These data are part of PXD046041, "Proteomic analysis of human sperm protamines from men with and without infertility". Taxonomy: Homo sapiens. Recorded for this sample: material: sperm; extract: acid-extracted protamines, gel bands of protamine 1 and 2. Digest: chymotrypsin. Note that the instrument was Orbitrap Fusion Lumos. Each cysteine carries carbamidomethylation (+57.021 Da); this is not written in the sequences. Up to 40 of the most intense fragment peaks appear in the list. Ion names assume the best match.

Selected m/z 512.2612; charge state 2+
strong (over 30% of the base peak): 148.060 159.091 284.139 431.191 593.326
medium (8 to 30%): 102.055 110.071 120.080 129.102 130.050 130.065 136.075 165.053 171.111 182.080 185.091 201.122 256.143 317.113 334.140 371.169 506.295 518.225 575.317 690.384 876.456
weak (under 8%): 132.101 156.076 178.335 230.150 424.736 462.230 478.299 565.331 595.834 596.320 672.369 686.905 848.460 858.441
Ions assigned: y1 (148.06) | y2 (334.14) | y3 (431.19) | y4 (518.23) | b2 (230.15) | b4 (506.30) | b5 (593.33) | b6 (690.38) | b7 (876.46) | y1-H2O (130.05) | b5-H2O (575.32) | b6-H2O (672.37) | b7-H2O (858.44) | a4 (478.30) | a5 (565.33) | a7 (848.46) | int. SP (185.09) | int. IS (201.12) | int. PW-CO (256.14) | int. PW (284.14) | int. SPW (371.17) | immonium E (102.06) | immonium Y (136.08) | immonium W (159.09)
Ranked matches:
1. KTYISPWE: very strong
PTMs: none | Chemical formula: C49H70N10O14 | Calculated monoisotopic mass: 1022.5073 Da | Error: +0.5 ppm | Share of listed intensity explained: 77% | Bond coverage: 5 of 7 | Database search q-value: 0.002 | Source protein: Myozenin-1 (MYOZ1, Q9NP98) | Protein's organism: Homo sapiens | Measured neutral mass: 1022.508 Da | Peptide ends: one end was not made by the enzyme